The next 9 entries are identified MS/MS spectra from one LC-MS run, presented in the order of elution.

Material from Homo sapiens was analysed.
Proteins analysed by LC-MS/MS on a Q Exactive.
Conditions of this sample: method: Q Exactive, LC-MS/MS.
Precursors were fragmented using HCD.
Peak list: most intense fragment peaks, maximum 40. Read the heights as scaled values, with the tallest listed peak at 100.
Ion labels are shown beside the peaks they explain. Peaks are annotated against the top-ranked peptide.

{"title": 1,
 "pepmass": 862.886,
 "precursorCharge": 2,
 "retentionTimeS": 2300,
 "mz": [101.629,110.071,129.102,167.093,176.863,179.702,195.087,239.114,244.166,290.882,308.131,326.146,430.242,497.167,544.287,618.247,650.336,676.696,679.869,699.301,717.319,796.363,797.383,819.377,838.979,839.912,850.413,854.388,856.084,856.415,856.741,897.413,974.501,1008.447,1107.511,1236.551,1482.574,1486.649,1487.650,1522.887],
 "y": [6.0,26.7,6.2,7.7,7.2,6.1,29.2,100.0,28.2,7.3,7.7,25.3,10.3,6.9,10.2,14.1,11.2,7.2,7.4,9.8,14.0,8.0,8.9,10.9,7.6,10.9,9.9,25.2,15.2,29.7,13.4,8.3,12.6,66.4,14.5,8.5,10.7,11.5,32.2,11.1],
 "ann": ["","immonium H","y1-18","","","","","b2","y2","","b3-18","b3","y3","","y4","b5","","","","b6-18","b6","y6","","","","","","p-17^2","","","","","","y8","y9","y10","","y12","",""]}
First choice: THSYEVPDHDNWPK
Est. probability: 99%
Modifications: none
Calculated mass: 1723.7590 Da
Organism: Homo sapiens
Observed mass: 1723.757 Da

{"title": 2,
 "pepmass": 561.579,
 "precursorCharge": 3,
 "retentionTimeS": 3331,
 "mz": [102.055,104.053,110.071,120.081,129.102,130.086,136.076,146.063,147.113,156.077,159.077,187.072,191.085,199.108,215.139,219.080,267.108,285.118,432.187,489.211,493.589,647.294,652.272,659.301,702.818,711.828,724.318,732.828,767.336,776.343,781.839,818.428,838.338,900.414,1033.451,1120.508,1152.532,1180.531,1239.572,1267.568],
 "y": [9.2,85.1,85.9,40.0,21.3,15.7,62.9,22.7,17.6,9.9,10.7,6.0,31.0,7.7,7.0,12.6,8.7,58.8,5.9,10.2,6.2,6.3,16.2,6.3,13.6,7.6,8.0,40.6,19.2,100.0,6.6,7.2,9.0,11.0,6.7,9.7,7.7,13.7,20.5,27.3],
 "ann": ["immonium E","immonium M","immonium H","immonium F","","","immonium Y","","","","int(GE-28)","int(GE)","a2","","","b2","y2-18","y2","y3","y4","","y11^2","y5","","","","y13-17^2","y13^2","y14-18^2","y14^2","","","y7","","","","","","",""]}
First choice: MSGNGRELGEYGFHE
Est. probability: 99%
Modifications: none
Calculated mass: 1681.7155 Da
Organism: Homo sapiens
Observed mass: 1681.715 Da

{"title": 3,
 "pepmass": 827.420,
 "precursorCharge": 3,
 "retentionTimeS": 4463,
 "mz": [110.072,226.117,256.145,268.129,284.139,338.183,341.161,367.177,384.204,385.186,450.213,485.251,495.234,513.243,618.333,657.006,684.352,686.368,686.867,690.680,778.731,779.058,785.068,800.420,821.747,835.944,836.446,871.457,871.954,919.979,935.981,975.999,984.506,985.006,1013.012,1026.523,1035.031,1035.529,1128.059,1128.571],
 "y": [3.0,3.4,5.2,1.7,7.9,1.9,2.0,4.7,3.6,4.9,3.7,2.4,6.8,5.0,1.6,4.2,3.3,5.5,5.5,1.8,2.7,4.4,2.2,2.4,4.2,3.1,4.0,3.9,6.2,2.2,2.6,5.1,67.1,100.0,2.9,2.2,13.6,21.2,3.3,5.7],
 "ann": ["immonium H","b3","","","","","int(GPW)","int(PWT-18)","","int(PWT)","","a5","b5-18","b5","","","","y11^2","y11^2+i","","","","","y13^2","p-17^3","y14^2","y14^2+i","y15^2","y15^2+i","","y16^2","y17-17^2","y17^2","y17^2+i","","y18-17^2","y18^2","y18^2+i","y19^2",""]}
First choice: AGPWTPEAAVEHPEAVRQLHRE
Est. probability: 90%
Modifications: none
Calculated mass: 2479.2357 Da
Organism: Homo sapiens
Observed mass: 2479.238 Da

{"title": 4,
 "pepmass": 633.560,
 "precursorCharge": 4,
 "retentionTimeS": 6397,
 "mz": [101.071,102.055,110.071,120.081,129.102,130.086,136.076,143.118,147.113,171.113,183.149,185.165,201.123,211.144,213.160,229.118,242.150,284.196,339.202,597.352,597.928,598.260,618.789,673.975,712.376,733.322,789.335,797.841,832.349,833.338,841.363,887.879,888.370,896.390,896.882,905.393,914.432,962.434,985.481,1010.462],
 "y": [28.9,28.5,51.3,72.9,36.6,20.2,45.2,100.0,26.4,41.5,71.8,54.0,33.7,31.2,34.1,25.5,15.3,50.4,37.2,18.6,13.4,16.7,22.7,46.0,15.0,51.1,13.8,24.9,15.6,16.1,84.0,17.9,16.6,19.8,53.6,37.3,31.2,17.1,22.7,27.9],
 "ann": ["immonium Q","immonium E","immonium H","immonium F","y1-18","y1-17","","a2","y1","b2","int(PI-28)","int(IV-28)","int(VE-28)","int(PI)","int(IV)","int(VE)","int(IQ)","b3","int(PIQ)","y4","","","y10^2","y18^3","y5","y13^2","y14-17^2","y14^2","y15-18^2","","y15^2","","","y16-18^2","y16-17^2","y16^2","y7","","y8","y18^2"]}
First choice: GIIVEPIQSEGGDNHASDDFFRK
Est. probability: 99%
Modifications: none
Calculated mass: 2530.2088 Da
Organism: Homo sapiens
Observed mass: 2530.211 Da

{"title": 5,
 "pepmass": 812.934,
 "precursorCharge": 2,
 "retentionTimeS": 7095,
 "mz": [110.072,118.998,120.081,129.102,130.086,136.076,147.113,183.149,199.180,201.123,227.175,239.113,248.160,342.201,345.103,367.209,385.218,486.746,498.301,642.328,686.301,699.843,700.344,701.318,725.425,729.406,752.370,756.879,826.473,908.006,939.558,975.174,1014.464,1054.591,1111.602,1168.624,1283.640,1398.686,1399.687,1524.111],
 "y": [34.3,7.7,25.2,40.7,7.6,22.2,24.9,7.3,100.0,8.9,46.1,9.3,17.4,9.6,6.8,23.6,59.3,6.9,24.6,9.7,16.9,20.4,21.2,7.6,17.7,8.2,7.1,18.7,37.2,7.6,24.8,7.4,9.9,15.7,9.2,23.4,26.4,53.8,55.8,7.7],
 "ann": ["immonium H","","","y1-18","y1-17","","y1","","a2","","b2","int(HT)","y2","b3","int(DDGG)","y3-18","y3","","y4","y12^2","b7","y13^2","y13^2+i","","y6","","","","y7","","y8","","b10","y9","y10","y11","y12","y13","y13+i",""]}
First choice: ILDDGGDLTNLIHTK
Est. probability: 99%
Modifications: none
Calculated mass: 1623.8468 Da
Organism: Homo sapiens
Observed mass: 1623.853 Da

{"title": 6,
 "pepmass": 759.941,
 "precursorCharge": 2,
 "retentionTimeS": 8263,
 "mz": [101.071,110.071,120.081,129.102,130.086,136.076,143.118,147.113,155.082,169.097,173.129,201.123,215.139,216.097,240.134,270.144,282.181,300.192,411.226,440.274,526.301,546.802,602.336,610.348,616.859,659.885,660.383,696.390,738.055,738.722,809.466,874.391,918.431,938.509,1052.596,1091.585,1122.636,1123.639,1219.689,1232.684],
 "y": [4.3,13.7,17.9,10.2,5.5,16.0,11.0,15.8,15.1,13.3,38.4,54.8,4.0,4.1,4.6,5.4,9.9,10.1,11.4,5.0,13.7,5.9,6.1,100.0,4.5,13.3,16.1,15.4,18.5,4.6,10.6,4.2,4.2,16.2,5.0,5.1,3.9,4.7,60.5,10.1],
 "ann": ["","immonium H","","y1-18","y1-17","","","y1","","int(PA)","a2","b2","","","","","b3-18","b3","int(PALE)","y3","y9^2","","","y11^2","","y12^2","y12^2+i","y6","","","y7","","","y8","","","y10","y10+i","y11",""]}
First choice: SIVPALEIANAHRK
Est. probability: 99%
Modifications: none
Calculated mass: 1517.8678 Da
Organism: Homo sapiens
Observed mass: 1517.867 Da

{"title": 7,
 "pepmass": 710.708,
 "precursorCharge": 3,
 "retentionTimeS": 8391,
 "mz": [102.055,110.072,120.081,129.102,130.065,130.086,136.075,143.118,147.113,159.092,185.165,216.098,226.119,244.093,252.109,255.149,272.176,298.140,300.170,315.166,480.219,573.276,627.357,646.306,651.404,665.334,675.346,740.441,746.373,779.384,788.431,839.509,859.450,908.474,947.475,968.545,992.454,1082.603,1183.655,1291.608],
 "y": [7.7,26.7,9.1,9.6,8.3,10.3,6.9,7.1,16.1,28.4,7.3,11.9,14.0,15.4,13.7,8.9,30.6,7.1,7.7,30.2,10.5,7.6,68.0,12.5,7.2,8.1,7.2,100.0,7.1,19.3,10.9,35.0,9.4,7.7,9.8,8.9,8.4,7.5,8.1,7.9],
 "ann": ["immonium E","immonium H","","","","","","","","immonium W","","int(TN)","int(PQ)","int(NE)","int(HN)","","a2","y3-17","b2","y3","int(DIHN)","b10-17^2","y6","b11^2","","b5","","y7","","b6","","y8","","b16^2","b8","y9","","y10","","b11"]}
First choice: WIDIHNPATNEVIGRVPQA
Est. probability: 99%
Modifications: none
Calculated mass: 2129.1018 Da
Organism: Homo sapiens
Observed mass: 2129.102 Da

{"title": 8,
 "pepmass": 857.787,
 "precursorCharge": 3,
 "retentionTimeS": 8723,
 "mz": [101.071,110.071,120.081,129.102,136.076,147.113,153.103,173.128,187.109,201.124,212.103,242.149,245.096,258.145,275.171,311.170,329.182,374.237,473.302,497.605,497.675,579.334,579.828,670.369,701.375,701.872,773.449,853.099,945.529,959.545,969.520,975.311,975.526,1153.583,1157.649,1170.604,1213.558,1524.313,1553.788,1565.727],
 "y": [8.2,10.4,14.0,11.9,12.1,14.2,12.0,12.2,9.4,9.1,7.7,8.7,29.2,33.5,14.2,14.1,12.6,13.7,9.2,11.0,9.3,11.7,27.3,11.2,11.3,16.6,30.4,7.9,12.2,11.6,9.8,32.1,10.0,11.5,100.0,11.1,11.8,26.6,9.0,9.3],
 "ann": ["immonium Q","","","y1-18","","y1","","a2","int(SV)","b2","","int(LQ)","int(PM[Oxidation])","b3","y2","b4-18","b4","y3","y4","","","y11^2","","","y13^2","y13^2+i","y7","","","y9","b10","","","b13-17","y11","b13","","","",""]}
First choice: SLGALQNLTAGSGPM[Oxidation]PTSVAQTVVQK
Est. probability: 90%
Modifications: oxidation on M15
Calculated mass: 2570.3374 Da
Organism: Homo sapiens
Observed mass: 2570.339 Da

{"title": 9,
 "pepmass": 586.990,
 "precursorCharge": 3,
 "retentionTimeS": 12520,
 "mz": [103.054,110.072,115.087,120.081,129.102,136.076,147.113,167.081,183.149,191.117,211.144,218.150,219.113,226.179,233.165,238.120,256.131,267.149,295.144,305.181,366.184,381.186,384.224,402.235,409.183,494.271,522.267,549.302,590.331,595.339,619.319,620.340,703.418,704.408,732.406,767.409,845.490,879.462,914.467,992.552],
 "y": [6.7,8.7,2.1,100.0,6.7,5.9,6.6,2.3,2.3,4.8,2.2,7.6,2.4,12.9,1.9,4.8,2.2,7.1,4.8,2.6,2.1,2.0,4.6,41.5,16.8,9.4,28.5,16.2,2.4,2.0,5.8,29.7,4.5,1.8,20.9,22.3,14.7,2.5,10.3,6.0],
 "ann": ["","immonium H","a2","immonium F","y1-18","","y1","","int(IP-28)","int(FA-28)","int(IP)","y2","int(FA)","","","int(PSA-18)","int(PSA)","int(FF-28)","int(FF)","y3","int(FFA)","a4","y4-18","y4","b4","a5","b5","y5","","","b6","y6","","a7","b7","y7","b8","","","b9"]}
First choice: AAEHIPLLFFAFPSAK
Est. probability: 99%
Modifications: none
Calculated mass: 1757.9505 Da
Organism: Homo sapiens
Observed mass: 1757.948 Da